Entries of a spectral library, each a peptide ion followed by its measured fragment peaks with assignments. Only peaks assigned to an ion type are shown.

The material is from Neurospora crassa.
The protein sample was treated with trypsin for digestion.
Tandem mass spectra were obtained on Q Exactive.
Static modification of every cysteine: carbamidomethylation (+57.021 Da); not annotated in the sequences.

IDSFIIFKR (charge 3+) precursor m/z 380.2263
1. 112.087 34 (imm R-NH3)
2. 120.081 999 (imm F)
3. 158.093 64 (y1-NH3)
4. 175.072 94 (int. DS-CO)
5. 175.119 437 (y1)
6. 199.181 78 (int. II-CO)
7. 201.124 67 (a2)
8. 203.067 49 (int. DS)
9. 207.113 229 (int. SF-CO)
10. 227.176 19 (int. II)
11. 229.119 37 (b2)
12. 233.165 119 (int. FI-CO)
13. 235.107 72 (int. SF)
14. 261.160 45 (int. FI)
15. 276.170 59 (int. FK)
16. 282.184 19 (y4++)
17. 286.187 62 (y2-NH3)
18. 303.215 63 (y2)
19. 332.125 203 (int. DSF-H2O)
20. 350.134 62 (int. DSF)
21. 433.256 56 (y3-NH3)
22. 447.272 186 (y7-NH3++)
23. 450.284 252 (y3)
24. 463.218 21 (b4)
25. 546.341 697 (y4-NH3)
26. 563.367 581 (y4)
27. 676.451 280 (y5)
28. 823.511 56 (y6)
ID confidence: confident, 99%